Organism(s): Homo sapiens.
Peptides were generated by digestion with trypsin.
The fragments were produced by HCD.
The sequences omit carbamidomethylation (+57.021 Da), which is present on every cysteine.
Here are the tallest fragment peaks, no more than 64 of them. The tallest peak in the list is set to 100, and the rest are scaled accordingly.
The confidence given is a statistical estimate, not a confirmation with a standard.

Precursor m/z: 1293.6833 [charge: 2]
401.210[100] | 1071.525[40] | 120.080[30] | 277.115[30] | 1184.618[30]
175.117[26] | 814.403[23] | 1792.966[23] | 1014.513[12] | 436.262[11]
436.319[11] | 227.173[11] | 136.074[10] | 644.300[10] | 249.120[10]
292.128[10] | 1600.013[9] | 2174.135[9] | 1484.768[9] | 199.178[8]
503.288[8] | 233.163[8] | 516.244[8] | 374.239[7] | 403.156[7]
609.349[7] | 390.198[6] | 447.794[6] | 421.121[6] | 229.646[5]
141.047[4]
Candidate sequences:
1. IIFEYQPLVDAILGSLGIQDPER	0.99
PTMs: none; Calculated mass: 2585.3741 Da; Explained intensity: 82%; Cleavages seen: 12 of 22; Residues whose order the peaks leave open: Y5-Q6, P7-I12, S15-L16, G17-I18, P21-E22
Fragment matches:
401.210[100] = y3 | 1071.525[40] = y10 | 120.080[30] = F immonium | 277.115[30] = FE internal | 1184.618[30] = y11
175.117[26] = y1 | 814.403[23] = y7 | 1792.966[23] = y17 | 1014.513[12] = y9 | 436.262[11] = unknown
436.319[11] = unknown | 227.173[11] = b2 | 136.074[10] = Y immonium | 644.300[10] = y5 | 249.120[10] = FE-CO internal
292.128[10] = YQ internal | 1600.013[9] = unknown | 2174.135[9] = unknown | 1484.768[9] = unknown | 199.178[8] = a2
503.288[8] = b4 | 233.163[8] = unknown | 516.244[8] = y4 | 374.239[7] = b3 | 403.156[7] = unknown
609.349[7] = unknown | 390.198[6] = IFE internal | 447.794[6] = unknown | 421.121[6] = unknown | 229.646[5] = unknown
141.047[4] = unknown